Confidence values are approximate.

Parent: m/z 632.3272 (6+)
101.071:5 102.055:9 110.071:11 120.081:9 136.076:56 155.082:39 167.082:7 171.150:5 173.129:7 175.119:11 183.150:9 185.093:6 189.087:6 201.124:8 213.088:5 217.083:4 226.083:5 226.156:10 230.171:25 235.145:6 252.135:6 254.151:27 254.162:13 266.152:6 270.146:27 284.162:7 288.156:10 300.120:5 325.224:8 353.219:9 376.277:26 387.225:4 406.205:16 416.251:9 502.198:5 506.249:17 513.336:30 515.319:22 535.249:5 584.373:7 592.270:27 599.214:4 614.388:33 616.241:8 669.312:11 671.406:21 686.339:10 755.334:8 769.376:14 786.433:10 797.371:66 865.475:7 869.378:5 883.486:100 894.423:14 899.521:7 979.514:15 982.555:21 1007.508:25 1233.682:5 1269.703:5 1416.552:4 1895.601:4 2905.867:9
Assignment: RPHDYQPLPGMSENPSVYVPGVVSTVVPDSAHK(tmt)
Est. probability: 90%
Modified residues: a TMT 6/10/11-plex tag on K33
Precursor error: +0.0 ppm
Matched intensity: 75%
Protein's organism: Homo sapiens
Neutral mass: 3787.920 Da
Order not shown by the fragments: R1-P2, H3-D4, P9-V23, S24-V26
What each peak is: 883.49 y6 | 797.37 b6 | 136.08 imm. Y | 155.08 int(PG) | 513.34 y2 | 254.15 int(VPG) | 270.15 int(VST-H2O) | 376.28 y1 | 1007.51 b8 | 230.17 intact tag | 982.56 y7 | 671.41 y4 | 506.25 b4 | 979.51 a8 | 769.38 a6 | 894.42 b7 | 254.16 b2 | 110.07 imm. H | 669.31 b5 | 786.43 y5 | 288.16 int(VST) | 353.22 int(VPGV) | 102.06 imm. E | 616.24 int(PGMSEN) | 201.12 int(TV) | 584.37 y3 | 173.13 int(TV-CO) | 167.08 int(PS-H2O) | 284.16 int(PSV) | 865.48 y6-H2O | 266.15 int(PSV-H2O) | 185.09 int(PS) | 189.09 int(ST) | 1269.70 y10 | 502.20 int(PGMSE) | 300.12 int(PDS) | 101.07 imm. Q | 213.09 int(PD) | 217.08 int(SE) | 387.23 int(VVST)

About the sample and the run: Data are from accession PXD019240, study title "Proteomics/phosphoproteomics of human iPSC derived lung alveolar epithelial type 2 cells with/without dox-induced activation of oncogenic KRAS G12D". The sample originates from Homo sapiens. Recorded for this sample: strain: iPSC line with NKX2-1 GFP and SFTPC tdTomato reporters; material: iPSC-derived alveolar epithelial type 2 cells; genotype: doxycycline-inducible KRAS G12D in AAVS1; extract: whole proteome; tmt mix: doxycycline vs vehicle. The sample was digested using trypsin. MS instrument: Q Exactive HF-X. Fragment m/z values are singly charged equivalents where a charge could be assigned, and as recorded otherwise.